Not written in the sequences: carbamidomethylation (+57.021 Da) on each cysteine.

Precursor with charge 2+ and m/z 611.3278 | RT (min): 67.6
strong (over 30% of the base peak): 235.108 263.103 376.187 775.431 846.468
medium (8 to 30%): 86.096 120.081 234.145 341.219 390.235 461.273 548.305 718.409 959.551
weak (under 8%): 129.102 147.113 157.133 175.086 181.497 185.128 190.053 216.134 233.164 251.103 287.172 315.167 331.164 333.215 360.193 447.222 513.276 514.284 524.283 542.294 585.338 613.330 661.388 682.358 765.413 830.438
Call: DFLAGGISAGVSK
How sure: 99%
Could also be: none
Formula: C54H88N14O18; Precursor mass error: +0.8 ppm; Cleavages seen: 11 of 12; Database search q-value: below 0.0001; From protein: ADP/ATP translocase (TGME49_249900, A0A125YLS6); Position in protein: 27-39; Organism: Toxoplasma gondii; Observed mass: 1220.641 Da; Stretches of unproven order: D1-F2
Explained peaks: imm. L/I at 86.096, imm. F at 120.081, y(1)-H2O at 129.102, y(1) at 147.113, LA-CO internal at 157.133, LA internal at 185.128, y(2)-H2O at 216.134, y(2) at 234.145, a(2) at 235.108, b(2) at 263.103, GGIS internal at 315.167, y(3) at 333.215, b(3) at 376.187, y(4) at 390.235, b(4) at 447.222, y(5) at 461.273, y(6) at 548.305, y(7) at 661.388, y(8) at 718.409, y(9) at 775.431, y(10) at 846.468, y(11) at 959.551

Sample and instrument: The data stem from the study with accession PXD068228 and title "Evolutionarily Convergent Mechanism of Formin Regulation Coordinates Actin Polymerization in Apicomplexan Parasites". The biological source of the sample is Toxoplasma gondii ME49. Recorded for this sample: strain: ME49; extract: in-gel tryptic digest. Enzymatic digestion was performed using trypsin. Acquisition instrument: Orbitrap Eclipse.